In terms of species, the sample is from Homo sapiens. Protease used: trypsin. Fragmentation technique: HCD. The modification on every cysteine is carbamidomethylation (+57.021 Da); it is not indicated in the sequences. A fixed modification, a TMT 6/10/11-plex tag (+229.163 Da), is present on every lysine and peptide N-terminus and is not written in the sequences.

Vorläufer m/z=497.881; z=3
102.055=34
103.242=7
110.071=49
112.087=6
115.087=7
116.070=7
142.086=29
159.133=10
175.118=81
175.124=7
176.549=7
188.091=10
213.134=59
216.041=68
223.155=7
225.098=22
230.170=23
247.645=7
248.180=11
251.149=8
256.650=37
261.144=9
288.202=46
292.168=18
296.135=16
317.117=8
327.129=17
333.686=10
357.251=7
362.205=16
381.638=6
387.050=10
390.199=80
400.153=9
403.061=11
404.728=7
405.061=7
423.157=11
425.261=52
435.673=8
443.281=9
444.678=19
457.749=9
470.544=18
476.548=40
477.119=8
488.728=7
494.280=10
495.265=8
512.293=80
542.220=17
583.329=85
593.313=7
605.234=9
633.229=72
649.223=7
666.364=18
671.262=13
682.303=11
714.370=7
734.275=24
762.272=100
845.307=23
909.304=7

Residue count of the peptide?
Residue count: 9.

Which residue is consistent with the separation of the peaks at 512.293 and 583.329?
Difference 71.036, in line with alanine (A) (residue mass 71.037).

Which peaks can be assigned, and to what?
y1 175.12
y2 288.20
y3 425.26
y3++ 213.13
y4 512.29
y4++ 256.65
y5 583.33
y5++ 292.17
b1 390.20
b2 633.23
b3 762.27
b4 909.30
y4-H2O 494.28
y4-NH3 495.27
y4-H2O++ 247.65
y6-CH4SO 666.36
b4-CH4SO 845.31
a1 362.21
a2 605.23
a3 734.28
precursor-CH4SO+++ 476.55
int HL-CO 223.16
int SH 225.10
int HL 251.15
int ASH 296.14
imm E 102.06
imm H 110.07
imm R-NH3 112.09
imm Y(ph) 216.04
intact tag 230.17

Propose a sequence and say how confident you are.
1) CY[Phospho]EM[Oxidation]ASHLR (high)

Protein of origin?
Profilin-1 (PFN1, P07737), residues 128 to 136.

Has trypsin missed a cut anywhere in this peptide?
Missed cleavages: none.